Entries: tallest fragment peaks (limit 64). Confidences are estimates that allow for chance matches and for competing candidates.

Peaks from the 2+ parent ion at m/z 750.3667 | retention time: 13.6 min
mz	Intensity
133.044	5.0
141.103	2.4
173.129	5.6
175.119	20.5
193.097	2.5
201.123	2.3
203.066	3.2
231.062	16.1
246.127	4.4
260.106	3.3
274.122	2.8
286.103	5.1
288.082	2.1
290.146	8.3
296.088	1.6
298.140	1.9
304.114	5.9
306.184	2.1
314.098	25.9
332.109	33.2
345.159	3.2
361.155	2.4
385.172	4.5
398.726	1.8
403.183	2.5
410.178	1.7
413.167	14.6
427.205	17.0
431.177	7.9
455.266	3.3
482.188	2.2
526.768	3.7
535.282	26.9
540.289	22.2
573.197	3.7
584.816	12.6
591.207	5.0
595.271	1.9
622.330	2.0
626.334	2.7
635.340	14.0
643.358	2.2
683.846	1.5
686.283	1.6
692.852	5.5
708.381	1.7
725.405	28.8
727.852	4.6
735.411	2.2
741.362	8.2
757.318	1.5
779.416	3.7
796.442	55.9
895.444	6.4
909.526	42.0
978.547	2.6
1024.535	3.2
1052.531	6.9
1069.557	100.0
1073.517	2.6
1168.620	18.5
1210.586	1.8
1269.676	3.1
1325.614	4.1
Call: DDTVC[+57.0215]LAK[+57.0215]LHDR
Probability: 90%
Elemental formula: C61H102N20O22S
Calculated monoisotopic mass: 1498.7198 Da
Share of listed intensity explained: 92%
Backbone bonds with an ion: 11 of 11
Precursor neutral mass: 1498.719 Da
Order not fixed by the main ion series: none
Fragment assignments:
175.119,y1
290.146,y2
427.205,y3
540.289,y4
725.405,y5
796.442,y6
398.726,y6++
909.526,y7
455.266,y7++
1069.557,y8
535.282,y8++
1168.620,y9
584.816,y9++
1269.676,y10
635.340,y10++
692.852,y11++
231.062,b2
332.109,b3
431.177,b4
591.207,b5
1210.586,b10
1325.614,b11
410.178,y3-NH3
708.381,y5-NH3
779.416,y6-NH3
1052.531,y8-NH3
526.768,y8-NH3++
626.334,y10-H2O++
683.846,y11-H2O++
314.098,b3-H2O
413.167,b4-H2O
573.197,b5-H2O
686.283,b6-H2O
757.318,b7-H2O
203.066,a2
304.114,a3
403.183,a4
741.362,parent-H2O++
173.129,TV-CO internal
201.123,TV internal
246.127,C[+57.0215]L-CO internal
260.106,VC[+57.0215] internal
274.122,C[+57.0215]L internal
345.159,C[+57.0215]LA internal
361.155,TVC[+57.0215] internal
133.044,imm C(cam)

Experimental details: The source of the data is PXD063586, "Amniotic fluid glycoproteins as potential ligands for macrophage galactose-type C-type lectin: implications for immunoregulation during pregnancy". The sample is from Homo sapiens. The sample: material: amniotic fluid. Protein cleavage by trypsin. Source instrument: Orbitrap Exploris 480.